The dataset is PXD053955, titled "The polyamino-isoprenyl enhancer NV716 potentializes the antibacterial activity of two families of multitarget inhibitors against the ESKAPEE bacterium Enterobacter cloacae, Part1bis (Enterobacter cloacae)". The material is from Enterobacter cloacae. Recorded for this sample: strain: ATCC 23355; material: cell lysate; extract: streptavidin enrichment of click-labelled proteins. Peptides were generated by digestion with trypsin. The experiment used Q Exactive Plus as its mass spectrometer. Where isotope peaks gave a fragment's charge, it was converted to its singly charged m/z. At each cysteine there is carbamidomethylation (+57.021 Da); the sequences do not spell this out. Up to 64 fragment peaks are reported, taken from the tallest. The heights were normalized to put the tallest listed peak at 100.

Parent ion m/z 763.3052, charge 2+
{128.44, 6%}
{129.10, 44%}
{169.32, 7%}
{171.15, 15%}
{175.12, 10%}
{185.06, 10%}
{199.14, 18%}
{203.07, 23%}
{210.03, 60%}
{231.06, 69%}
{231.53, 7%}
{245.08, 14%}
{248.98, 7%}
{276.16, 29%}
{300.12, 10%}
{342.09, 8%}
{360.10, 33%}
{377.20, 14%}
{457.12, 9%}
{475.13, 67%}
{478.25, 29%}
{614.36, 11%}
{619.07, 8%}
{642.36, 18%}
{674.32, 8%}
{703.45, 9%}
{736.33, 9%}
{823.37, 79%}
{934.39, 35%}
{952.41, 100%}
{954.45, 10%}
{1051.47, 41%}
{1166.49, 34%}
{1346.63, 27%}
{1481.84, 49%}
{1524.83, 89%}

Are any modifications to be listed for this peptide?
Negative.

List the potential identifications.
1) DDEDVESEETTKE - 99%

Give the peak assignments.
mz,ion
952.41,y8
823.37,y7
231.06,b2
475.13,b4
1051.47,y9
934.39,y8-H2O
1166.49,y10
360.10,b3
276.16,y2
478.25,y4
203.07,a2
245.08,DE internal
377.20,y3
457.12,b4-H2O
342.09,b3-H2O

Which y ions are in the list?
y2, y3, y4, y7, y8, y9 and y10.

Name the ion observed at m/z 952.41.
mz=952.41; ion=y8; description=the last 8 residues (ESEETTKE), charge 1+

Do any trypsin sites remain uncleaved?
1 (after K12).

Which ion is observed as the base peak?
m/z: 952.41 | Ion: y8 | Description: the last 8 residues (ESEETTKE), charge 1+